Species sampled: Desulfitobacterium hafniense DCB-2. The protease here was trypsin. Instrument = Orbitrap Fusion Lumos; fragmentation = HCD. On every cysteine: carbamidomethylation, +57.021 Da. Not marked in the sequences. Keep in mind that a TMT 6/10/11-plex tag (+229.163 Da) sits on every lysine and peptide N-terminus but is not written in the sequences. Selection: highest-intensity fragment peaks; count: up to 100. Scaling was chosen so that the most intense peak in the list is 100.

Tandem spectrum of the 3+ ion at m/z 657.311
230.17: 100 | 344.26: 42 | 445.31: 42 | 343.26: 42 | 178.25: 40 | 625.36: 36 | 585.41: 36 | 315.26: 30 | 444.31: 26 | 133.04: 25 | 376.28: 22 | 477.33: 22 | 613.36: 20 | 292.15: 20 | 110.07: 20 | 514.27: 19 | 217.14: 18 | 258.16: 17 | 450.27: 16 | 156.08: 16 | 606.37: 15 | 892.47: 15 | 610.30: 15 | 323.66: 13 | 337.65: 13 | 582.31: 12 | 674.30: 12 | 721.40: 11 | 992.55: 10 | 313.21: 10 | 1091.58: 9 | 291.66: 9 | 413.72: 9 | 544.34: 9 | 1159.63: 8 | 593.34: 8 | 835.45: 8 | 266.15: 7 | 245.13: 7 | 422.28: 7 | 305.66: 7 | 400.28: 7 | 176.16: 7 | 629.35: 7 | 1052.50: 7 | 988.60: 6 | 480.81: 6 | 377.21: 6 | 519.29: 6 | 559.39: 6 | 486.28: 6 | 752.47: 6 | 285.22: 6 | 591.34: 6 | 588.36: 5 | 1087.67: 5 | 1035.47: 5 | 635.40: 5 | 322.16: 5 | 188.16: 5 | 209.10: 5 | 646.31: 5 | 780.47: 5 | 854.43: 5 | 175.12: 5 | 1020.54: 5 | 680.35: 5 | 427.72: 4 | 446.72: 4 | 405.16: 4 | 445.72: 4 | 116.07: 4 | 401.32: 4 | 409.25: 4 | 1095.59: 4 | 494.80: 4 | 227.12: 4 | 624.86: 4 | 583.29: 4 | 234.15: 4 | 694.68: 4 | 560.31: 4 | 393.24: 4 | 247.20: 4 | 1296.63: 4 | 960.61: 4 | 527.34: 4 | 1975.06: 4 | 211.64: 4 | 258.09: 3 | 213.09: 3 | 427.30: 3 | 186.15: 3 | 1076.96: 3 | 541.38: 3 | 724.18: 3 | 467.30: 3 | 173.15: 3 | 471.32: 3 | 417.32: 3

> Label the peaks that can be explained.
y1 +K = 376.28, y2 +T = 477.33, y3 +E = 606.37, y4 +D = 721.40, y5 +N = 835.45, y6 +G = 892.47, y7 +C = 1052.50, y9 +PF = 1296.63, b1 +M[Oxidation] = 377.21, b2 +H = 514.27, b3 +C = 674.30, b3 2+ = 337.65, y3-H2O = 588.36, y7-NH3 = 1035.47, b2-CH4SO = 450.27, b3-CH4SO = 610.30, b5-CH4SO = 854.43, a2 = 486.28, a3 = 646.31, immonium H = 110.07, immonium C(cam) = 133.04, tag ion = 230.17

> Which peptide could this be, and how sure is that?
1. M[Oxidation]HCPFCGNDETK 0.99

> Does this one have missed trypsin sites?
None were missed.

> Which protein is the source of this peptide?
Transcriptional repressor NrdR (nrdR, B8G0R5), residues 1 to 12.